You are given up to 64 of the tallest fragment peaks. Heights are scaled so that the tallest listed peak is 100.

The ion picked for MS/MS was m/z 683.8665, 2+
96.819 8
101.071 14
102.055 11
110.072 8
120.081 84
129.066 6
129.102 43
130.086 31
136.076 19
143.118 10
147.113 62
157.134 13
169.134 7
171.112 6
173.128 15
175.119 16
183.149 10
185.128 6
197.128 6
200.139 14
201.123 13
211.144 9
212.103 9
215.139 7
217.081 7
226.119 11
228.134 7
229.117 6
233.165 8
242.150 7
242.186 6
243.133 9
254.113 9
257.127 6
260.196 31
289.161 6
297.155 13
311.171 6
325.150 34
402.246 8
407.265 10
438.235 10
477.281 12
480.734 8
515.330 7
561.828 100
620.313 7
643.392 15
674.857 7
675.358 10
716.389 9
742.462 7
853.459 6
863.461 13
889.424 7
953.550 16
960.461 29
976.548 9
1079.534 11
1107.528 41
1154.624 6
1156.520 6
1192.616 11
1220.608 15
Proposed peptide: EDIRFPMAFIK, probability 99%
Mods: none
Chemical formula: C64H99N15O16S
Error: +5.1 ppm
Matched intensity: 57%
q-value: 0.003
Precursor neutral mass: 1365.718 Da
Specificity: one end was not made by the enzyme
Residues whose order the peaks leave open: E1-D2, I3-R4, F5-M7
Interpreted peaks:
| m/z | ion |
|---|---|
| 102.055 | a1 |
| 120.081 | Imm-F |
| 129.102 | y1-H2O |
| 130.086 | y1-NH3 |
| 147.113 | y1 |
| 201.123 | int(DI-CO) |
| 217.081 | a2 |
| 229.117 | int(DI) |
| 242.186 | y2-H2O |
| 260.196 | y2 |
| 407.265 | y3 |
| 480.734 | b8++ |
| 561.828 | y9++ |
| 674.857 | precursor-H2O++ |
| 675.358 | precursor-H2O++ iso1 |
| 853.459 | y7 |
| 889.424 | b7 |
| 960.461 | b8 |
| 1079.534 | a9 |
| 1107.528 | b9 |
| 1192.616 | a10 |
| 1220.608 | b10 |

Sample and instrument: Conditions of this sample: organism: Synechococcus; treatment: cyanophage infection. For digestion, trypsin was used. Instrument used: Q Exactive. Fragmentation used: HCD.